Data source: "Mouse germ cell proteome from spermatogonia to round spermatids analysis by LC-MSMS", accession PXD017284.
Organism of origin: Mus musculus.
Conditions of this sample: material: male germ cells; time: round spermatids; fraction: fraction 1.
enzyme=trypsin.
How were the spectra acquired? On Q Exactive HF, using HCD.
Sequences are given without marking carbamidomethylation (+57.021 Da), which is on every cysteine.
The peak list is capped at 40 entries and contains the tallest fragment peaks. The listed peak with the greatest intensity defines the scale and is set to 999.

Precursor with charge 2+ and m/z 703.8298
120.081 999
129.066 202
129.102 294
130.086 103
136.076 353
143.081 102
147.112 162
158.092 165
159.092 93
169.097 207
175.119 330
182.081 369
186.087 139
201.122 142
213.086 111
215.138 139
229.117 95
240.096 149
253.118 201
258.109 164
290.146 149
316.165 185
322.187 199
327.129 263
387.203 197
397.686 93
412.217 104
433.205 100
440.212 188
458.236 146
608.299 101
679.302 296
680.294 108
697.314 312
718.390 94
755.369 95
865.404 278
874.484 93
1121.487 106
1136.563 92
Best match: EQPDNIPAFAAAY - very likely, 90%
PTMs: none
Monoisotopic mass: 1405.6514 Da
Precursor error: -4.5 ppm
Matched intensity: 61%
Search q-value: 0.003
Protein: Sperm surface protein Sp17 (Spa17, Q62252)
Specificity: one end was not made by the enzyme
Order not fixed by the main ion series: E1-Q2, P3-I6, P7-A8, F9-A11
Fragment assignments: 120.08 imm. F, 136.08 imm. Y, 143.08 internal AA, 169.10 internal PA, 182.08 y1, 213.09 internal PD, 240.10 b2-H2O, 253.12 y2, 258.11 b2, 316.17 internal PAF, 327.13 internal PDN, 387.20 internal PAFA, 440.21 internal PDNI, 458.24 internal PAFAA, 608.30 internal PDNIPA, 679.30 b6-H2O, 680.29 b6-NH3, 697.31 b6, 865.40 b8